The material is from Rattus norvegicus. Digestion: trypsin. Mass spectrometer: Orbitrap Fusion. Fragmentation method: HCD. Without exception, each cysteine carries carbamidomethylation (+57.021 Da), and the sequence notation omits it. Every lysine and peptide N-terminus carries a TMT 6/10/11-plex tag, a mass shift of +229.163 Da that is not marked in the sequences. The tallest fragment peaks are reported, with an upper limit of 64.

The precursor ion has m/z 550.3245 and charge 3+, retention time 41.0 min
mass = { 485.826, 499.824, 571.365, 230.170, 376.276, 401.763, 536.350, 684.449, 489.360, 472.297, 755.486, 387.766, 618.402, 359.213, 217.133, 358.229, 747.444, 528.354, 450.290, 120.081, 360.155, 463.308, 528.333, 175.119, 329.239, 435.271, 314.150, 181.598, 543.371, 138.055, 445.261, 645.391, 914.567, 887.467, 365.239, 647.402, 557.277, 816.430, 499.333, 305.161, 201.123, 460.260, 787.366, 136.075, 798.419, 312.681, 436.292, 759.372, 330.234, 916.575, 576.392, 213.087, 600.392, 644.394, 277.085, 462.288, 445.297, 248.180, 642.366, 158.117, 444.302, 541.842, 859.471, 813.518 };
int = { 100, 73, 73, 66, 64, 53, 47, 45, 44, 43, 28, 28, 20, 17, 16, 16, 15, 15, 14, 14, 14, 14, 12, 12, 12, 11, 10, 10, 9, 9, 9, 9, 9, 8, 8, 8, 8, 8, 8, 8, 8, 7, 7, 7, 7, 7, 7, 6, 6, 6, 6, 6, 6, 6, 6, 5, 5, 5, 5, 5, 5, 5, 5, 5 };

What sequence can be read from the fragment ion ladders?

The neutral mass of the precursor (m/z 550.3245, 3+) is 1647.952 Da.

The y series goes from the C-terminus, and its starting value is water plus a proton (19.018):
y1 376.276: +357.258 = K(+229.16)
y2 489.360: +113.084 = L/I
y3 618.402: +129.042 = E
y4 747.444: +129.042 = E
Step from the last y ion to MH+: 901.51 = a stretch that the mass alone does not identify

b-ion ladder, read starting at the N-terminus, from a single proton (1.007):
b1 359.213: +358.206 = E with the terminal +229.16
b2 472.297: +113.084 = L/I
b3 571.365: +99.068 = V
b4 684.449: +113.084 = L/I
b5 755.486: +71.037 = A

Across the two ladders, b 755.486 to the complement of y 747.444: 147.04 = M(+15.99)

The match is ELVIAM(+15.99)EELK (calculated mass 1647.952 Da). The steps do not tell L from I, so the letters chosen there are not shown by the ladders.

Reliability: 99%
Marked peaks: whole tag at 230.170, b1+ at 359.213, y1+ at 376.276, a2+ at 444.302, b2+ at 472.297, y2+ at 489.360, a3+ at 543.371, b3+ at 571.365, y3-H2O+ at 600.392, y3+ at 618.402, b4+ at 684.449, y4+ at 747.444, b5+ at 755.486